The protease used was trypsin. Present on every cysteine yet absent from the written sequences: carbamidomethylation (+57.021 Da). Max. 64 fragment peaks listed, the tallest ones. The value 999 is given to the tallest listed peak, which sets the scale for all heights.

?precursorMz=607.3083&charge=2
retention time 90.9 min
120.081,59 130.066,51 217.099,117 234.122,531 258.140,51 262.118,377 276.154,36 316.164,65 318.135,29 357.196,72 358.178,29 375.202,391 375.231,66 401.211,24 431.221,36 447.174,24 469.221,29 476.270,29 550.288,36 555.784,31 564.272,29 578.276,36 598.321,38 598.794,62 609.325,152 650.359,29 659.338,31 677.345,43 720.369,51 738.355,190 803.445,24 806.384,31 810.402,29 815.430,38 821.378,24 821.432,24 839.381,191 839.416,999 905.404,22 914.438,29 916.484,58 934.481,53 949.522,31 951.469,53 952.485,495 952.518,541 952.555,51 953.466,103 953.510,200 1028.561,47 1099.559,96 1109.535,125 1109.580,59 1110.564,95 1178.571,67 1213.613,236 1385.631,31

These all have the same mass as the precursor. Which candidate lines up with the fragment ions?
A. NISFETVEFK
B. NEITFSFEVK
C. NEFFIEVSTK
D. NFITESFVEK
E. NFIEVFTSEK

Answer: D
Matched b and y ions by option: 2 for A, 5 for B, 2 for C, 11 for D and 7 for E.

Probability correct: 99%
Interpreted peaks: 120.081 = immonium F; 234.122 = a2; 258.140 = y2-18; 262.118 = b2; 276.154 = y2; 357.196 = b3-18; 358.178 = b3-17; 375.202 = b3; 375.231 = y3; 550.288 = y9^2+; 598.794 = precursor-17^2+; 609.325 = y5; 720.369 = y6-18; 738.355 = y6; 821.378 = b7-18; 839.381 = b7; 839.416 = y7; 934.481 = y8-18; 952.485 = y8; 1099.559 = y9; 1213.613 = precursor